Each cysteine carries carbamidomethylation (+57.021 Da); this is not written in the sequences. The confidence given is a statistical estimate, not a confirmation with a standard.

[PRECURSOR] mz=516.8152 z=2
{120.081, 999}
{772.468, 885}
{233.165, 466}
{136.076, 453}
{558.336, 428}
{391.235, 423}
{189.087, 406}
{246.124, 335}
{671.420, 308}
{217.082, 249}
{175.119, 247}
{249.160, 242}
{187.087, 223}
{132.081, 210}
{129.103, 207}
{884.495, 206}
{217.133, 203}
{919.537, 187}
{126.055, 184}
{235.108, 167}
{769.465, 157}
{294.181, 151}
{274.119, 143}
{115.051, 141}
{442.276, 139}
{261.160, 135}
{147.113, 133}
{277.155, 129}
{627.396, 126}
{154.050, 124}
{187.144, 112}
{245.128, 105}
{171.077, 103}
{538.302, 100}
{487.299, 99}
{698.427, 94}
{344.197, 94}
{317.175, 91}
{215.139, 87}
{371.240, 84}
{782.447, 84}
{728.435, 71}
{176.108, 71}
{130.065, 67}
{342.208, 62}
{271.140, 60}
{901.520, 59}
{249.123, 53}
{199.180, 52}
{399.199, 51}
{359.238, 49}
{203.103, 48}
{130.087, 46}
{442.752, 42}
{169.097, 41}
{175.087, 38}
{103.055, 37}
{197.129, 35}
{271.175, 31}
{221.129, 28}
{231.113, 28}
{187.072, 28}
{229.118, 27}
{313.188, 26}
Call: IFTLAQALR, probability 0.99
Mods: none
Formula: C48H81N13O12
Monoisotopic mass: 1031.6128 Da
Mass error: +3.0 ppm
Bond coverage: 7 of 8
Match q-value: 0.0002
Source protein: Phosphatase/nucleotidase (TPE_0660, S6A320)
Measured neutral mass: 1031.616 Da
Ion assignments:
120.08 imm F
175.12 y(1)
233.17 a(2)
261.16 b(2)
271.14 int. AQA
271.18 y(2)-NH3
313.19 int. LAQ
344.20 b(3)-H2O
359.24 y(3)
487.30 y(4)
558.34 y(5)
671.42 y(6)
772.47 y(7)
901.52 y(8)-H2O
919.54 y(8)
Likely also present: SWYLIDAAGKPLGR [z=3] - b(2) 274.12, y(4) 442.28, y(6) 627.40, y(7) 698.43, y(8) 769.47, y(9) 884.50

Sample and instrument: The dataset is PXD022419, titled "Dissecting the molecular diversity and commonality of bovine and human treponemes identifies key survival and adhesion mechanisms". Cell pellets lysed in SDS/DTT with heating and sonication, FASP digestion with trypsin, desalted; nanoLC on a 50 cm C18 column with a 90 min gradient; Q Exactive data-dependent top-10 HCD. The sample: organism: Treponema pedis; material: cell pellet. Digestion enzyme: trypsin. The instrument in this experiment was Q Exactive.